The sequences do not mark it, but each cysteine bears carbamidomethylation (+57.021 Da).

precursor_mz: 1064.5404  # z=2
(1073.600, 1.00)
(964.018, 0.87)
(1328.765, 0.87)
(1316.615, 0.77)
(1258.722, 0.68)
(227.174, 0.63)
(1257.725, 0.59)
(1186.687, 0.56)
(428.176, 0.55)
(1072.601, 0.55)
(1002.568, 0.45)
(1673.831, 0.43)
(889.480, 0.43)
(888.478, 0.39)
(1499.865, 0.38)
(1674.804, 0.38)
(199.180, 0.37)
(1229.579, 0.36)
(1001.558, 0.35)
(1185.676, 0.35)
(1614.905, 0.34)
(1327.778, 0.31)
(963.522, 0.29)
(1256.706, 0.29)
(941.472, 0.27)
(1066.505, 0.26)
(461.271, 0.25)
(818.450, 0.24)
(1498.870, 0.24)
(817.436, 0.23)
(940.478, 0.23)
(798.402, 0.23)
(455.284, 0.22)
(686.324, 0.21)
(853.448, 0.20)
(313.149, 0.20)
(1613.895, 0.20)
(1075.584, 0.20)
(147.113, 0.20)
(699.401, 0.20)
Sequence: ILLDPFLSYNASFSGQDIK (fairly high)
Mods: none
Chemical formula: C99H150N22O30
Precursor mass error: -10.6 ppm
Bond coverage: 7 of 18
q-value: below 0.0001
Neutral mass: 2127.066 Da
What each peak is:
- y_1, 147.113
- a_2, 199.180
- b_2, 227.174
- b_4, 455.284
- b_6, 699.401
- y_10, 1066.505
- y_11, 1229.579
- y_12, 1316.615
- y_15, 1673.831
Probable co-eluting peptide: ISPSGADGLAALALADAAVQSVK (2+, m/z 1063.08): y_4 461.271, b_9 798.402, y_8 817.436, y_9 888.478, y_10 1001.558, y_11 1072.601, y_12 1185.676

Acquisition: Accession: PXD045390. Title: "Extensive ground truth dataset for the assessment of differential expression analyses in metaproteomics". Proteolysis was carried out with trypsin. Spectra were recorded on Orbitrap Exploris 480 using HCD fragmentation.